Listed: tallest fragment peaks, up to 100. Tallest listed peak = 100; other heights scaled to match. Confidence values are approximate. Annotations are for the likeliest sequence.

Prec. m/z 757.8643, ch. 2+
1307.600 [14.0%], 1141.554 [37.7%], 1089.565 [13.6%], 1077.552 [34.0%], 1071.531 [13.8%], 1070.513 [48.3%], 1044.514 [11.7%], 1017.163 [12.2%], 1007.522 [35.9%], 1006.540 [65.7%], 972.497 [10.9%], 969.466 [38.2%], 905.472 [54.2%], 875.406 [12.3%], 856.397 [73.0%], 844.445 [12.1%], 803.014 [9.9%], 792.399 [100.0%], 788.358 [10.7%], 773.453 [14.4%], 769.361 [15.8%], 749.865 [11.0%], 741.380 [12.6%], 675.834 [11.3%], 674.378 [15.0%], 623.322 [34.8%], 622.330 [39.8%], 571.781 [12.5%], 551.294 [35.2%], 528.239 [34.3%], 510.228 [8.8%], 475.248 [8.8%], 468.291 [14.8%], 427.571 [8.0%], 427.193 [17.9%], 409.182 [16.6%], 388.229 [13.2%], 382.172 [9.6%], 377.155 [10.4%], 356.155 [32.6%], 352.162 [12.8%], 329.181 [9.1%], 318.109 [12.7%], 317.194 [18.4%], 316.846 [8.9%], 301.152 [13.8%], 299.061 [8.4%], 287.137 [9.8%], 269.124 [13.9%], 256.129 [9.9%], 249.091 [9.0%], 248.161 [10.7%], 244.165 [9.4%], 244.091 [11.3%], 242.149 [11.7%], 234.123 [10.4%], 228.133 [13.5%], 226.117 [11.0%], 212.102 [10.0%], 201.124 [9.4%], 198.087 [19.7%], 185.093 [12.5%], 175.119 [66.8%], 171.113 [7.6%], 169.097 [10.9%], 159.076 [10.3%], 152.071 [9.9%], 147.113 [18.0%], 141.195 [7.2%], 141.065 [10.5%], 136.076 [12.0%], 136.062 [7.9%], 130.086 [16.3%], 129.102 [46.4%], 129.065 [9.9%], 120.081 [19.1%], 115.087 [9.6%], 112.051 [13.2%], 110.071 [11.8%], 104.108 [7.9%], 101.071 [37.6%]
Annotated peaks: 175.119 (y1) | 317.194 (y3) | 388.229 (y4) | 551.294 (y5) | 622.330 (y6) | 769.361 (y7) | 856.397 (y8) | 969.466 (y9) | 1070.513 (y10) | 1141.554 (y11) | 129.065 (b2) | 287.137 (b4) | 792.399 (y8-CH4SO) | 212.102 (b3-H2O) | 269.124 (b4-H2O) | 356.155 (b5-H2O) | 427.193 (b6-H2O) | 528.239 (b7-H2O) | 875.406 (b10-H2O) | 101.071 (a2) | 136.076 (immonium Y)
Peptide candidates: {"AGTGSATLSM[Oxidation]AYAAAR": "confident"}
Formula: C62H103N19O23S
Precursor mass error: -3.6 ppm
Share of listed intensity explained: 43%
Backbone bonds with an ion: 12 of 15
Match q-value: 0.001
Protein match: Malate dehydrogenase (D9Q98_005770, A0A9D4YWQ9)
Location: 271-286
Precursor neutral mass: 1513.714 Da

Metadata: The sample under study is from Chlorella vulgaris. Experimental condition: material: whole cells; treatment: spark discharge; extract: pellet; time: directly processed. Peptides were produced with trypsin as the protease. The spectra come from Q Exactive, and fragmentation was by HCD.